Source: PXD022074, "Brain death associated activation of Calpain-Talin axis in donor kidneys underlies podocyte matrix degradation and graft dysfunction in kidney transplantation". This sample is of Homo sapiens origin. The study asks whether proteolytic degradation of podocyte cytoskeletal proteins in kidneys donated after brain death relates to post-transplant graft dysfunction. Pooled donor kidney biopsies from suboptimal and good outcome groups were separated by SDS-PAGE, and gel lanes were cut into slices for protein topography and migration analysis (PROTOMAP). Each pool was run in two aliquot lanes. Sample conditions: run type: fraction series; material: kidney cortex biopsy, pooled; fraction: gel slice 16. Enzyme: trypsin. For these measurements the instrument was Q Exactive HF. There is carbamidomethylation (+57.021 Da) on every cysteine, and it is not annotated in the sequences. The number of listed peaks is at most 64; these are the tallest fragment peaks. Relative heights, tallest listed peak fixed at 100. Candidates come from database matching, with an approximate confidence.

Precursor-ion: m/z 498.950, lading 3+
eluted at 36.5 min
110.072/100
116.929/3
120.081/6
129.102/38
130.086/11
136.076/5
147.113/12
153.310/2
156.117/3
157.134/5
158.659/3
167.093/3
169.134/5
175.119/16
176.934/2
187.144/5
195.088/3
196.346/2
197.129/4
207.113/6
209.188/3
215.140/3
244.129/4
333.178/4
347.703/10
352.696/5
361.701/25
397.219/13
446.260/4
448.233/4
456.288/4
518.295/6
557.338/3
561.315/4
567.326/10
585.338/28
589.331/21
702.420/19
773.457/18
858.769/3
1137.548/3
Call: RIEVSHALALTER (firm, 99%)
Molecular formula: C64H111N21O20 | Calculated mass: 1493.8314 Da | Bond coverage: 6 of 12 | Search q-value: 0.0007 | From protein: Homeobox protein Hox-D8 (HOXD8, P13378) | Neutral mass: 1493.828 Da
Assignments: {"imm H": 110.072, "y1": 175.119, "int LT-CO": 187.144, "int LT-H2O": 197.129, "int LT": 215.140, "b6-H2O++": 352.696, "b6++": 361.701, "b7++": 397.219, "y4": 518.295, "a5": 557.338, "b5-H2O": 567.326, "b5": 585.338, "y5": 589.331, "y6": 702.420, "y7": 773.457}